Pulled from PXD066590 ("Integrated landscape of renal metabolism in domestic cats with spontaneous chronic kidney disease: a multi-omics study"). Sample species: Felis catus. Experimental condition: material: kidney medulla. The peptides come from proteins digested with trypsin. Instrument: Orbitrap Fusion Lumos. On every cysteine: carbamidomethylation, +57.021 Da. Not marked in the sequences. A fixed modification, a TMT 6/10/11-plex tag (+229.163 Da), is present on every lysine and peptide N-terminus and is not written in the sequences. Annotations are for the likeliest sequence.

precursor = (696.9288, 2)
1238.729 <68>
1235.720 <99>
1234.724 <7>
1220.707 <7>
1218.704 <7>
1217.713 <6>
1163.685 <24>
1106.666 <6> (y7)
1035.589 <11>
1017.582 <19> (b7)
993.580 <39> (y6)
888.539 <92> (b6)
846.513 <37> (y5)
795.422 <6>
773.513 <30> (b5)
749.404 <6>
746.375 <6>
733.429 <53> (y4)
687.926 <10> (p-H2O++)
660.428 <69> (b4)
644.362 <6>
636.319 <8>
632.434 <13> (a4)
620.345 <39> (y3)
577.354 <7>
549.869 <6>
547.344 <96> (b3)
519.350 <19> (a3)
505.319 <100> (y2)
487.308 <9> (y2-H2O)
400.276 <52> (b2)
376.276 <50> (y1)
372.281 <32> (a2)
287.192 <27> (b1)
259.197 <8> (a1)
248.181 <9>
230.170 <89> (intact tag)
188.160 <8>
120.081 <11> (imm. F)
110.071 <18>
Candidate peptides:
1. GLFIIDEK - 0.99
Molecular formula: C60[13C]8H111N11[15N]2O17; Calculated mass: 1391.8430 Da; Share of listed intensity explained: 74%; Protein's organism: Felis catus; Precursor neutral mass: 1391.843 Da; Order not fixed by the main ion series: none